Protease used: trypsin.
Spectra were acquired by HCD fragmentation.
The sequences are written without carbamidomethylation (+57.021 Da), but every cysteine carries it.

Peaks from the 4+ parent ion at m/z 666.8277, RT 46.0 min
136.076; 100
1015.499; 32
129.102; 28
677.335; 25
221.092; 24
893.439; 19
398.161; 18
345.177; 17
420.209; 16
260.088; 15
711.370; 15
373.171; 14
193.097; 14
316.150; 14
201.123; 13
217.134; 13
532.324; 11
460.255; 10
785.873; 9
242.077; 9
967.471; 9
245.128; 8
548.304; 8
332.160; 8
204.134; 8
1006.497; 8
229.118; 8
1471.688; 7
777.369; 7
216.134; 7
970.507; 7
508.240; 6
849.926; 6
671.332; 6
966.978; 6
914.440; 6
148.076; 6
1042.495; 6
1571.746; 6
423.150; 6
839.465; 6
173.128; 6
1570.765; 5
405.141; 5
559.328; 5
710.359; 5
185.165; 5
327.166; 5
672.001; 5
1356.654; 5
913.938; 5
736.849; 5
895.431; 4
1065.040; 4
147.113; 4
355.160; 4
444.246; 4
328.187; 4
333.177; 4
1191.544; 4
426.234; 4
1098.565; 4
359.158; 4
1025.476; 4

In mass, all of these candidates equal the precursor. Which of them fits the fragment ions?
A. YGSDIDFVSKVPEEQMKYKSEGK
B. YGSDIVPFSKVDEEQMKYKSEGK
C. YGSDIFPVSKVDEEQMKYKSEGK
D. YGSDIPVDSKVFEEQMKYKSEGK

B; YGSDIVPFSKVDEEQMKYKSEGK.

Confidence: almost certain, 99%
Ions assigned:
136.076	immonium Y
1015.499	y(17)++
129.102	y(1)-H2O
677.335	y(17)+++
221.092	b(2)
893.439	y(15)++
345.177	int(KSE)
420.209	y(4)
260.088	int(GSD)
711.370	y(6)
373.171	int(GSDI)
193.097	a(2)
316.150	y(3)-NH3
201.123	int(DI-CO)
217.134	int(PF-CO)
460.255	int(PFSK)
785.873	y(13)++
242.077	int(GSD-H2O)
967.471	y(16)++ isotope
245.128	int(PF)
548.304	y(5)
332.160	int(PFS)
204.134	y(2)
1006.497	y(17)-H2O++
229.118	int(DI)
1471.688	y(12)
777.369	y(13)-NH3++
216.134	int(SK)
970.507	y(8)
508.240	int(YKSE)
849.926	y(14)++
966.978	y(16)++
423.150	b(4)
839.465	y(7)
1570.765	y(13)
405.141	b(4)-H2O
559.328	int(PFSKV)
710.359	y(18)+++
327.166	int(KSE-H2O)
1356.654	y(11)
1065.040	y(18)++
147.113	y(1)
328.187	int(DIV)
333.177	y(3)
1098.565	y(9)